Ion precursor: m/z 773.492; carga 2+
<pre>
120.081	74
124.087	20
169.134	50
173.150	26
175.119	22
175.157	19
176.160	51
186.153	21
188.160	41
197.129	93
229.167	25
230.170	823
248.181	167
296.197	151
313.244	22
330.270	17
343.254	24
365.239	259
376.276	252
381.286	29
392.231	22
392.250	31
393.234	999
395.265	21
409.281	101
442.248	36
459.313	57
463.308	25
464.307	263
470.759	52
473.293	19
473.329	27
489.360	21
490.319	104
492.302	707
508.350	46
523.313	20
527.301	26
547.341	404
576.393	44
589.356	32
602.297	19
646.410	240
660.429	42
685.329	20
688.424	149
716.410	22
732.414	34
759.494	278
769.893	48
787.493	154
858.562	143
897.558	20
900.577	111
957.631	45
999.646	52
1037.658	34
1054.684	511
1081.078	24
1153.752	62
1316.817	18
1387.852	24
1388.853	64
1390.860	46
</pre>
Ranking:
  [+229.1629]-YVPVVLVGNK[+229.1629] - confident
Cleavages seen: 9 of 9
Species: Drosophila melanogaster
Measured neutral mass: 1544.969 Da
What each peak is:
- 169.13: internal-VP-CO
- 197.13: internal-VP
- 230.17: intact tag
- 296.20: internal-VPV
- 365.24: a(1)
- 376.28: y(1)
- 393.23: b(1)
- 395.27: internal-VPVV
- 409.28: internal-PVVL
- 464.31: a(2)
- 473.29: y(2)-NH3
- 490.32: y(2)
- 492.30: b(2)
- 508.35: internal-PVVLV
- 547.34: y(3)
- 589.36: b(3)
- 646.41: y(4)
- 660.43: a(4)
- 688.42: b(4)
- 759.49: y(5)
- 787.49: b(5)
- 858.56: y(6)
- 900.58: b(6)
- 957.63: y(7)
- 999.65: b(7)
- 1037.66: y(8)-NH3
- 1054.68: y(8)
- 1153.75: y(9)

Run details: The sample was sourced from Drosophila melanogaster. Proteolysis: trypsin. Fragment spectra were generated by HCD and measured on Orbitrap Fusion.